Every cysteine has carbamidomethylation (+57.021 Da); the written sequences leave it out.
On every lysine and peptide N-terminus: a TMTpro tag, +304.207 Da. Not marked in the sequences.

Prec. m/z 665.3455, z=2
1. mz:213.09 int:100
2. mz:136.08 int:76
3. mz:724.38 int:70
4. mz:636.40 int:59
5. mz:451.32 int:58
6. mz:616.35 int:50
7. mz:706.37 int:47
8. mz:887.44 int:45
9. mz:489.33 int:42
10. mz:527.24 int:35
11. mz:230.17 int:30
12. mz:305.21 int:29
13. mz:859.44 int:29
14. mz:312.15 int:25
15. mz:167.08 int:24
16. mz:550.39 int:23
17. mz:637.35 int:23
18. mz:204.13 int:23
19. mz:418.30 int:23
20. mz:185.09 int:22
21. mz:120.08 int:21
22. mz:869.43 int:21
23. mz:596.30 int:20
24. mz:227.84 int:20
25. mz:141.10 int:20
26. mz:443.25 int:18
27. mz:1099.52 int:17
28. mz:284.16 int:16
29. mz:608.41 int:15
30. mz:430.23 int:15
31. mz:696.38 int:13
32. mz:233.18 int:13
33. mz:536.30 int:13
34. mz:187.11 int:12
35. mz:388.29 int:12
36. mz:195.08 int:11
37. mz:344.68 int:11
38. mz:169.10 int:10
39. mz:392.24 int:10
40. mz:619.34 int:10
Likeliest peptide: SSGTSYPDVL, probability 99%
Calculated mass: 1328.6785 Da
Bond coverage: 6 of 9
From protein: Serine protease 1 (PRSS1, P00760)
Order taken from the database: S2-G3, P7-D8, V9-L10
Annotated peaks:
1. mz:213.09 int:100 <?>
2. mz:136.08 int:76 <imm(Y)>
3. mz:724.38 int:70 <b5>
4. mz:636.40 int:59 <?>
5. mz:451.32 int:58 <?>
6. mz:616.35 int:50 <?>
7. mz:706.37 int:47 <b5-H2O>
8. mz:887.44 int:45 <b6>
9. mz:489.33 int:42 <?>
10. mz:527.24 int:35 <?>
11. mz:230.17 int:30 <?>
12. mz:305.21 int:29 <intact tag>
13. mz:859.44 int:29 <a6>
14. mz:312.15 int:25 <internal PDV>
15. mz:167.08 int:24 <?>
16. mz:550.39 int:23 <?>
17. mz:637.35 int:23 <b4>
18. mz:204.13 int:23 <?>
19. mz:418.30 int:23 <?>
20. mz:185.09 int:22 <?>
21. mz:120.08 int:21 <?>
22. mz:869.43 int:21 <b6-H2O>
23. mz:596.30 int:20 <?>
24. mz:227.84 int:20 <?>
25. mz:141.10 int:20 <?>
26. mz:443.25 int:18 <y4>
27. mz:1099.52 int:17 <b8>
28. mz:284.16 int:16 <?>
29. mz:608.41 int:15 <?>
30. mz:430.23 int:15 <?>
31. mz:696.38 int:13 <a5>
32. mz:233.18 int:13 <?>
33. mz:536.30 int:13 <b3>
34. mz:187.11 int:12 <?>
35. mz:388.29 int:12 <?>
36. mz:195.08 int:11 <?>
37. mz:344.68 int:11 <?>
38. mz:169.10 int:10 <?>
39. mz:392.24 int:10 <b1>
40. mz:619.34 int:10 <b4-H2O>

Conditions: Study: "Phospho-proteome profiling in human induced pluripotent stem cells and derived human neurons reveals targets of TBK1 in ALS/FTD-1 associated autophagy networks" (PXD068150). Taxon: Homo sapiens. Experimental condition: method: TMTpro 18-plex, Orbitrap HCD MS2. The digest was prepared with trypsin. Dissociation method: HCD.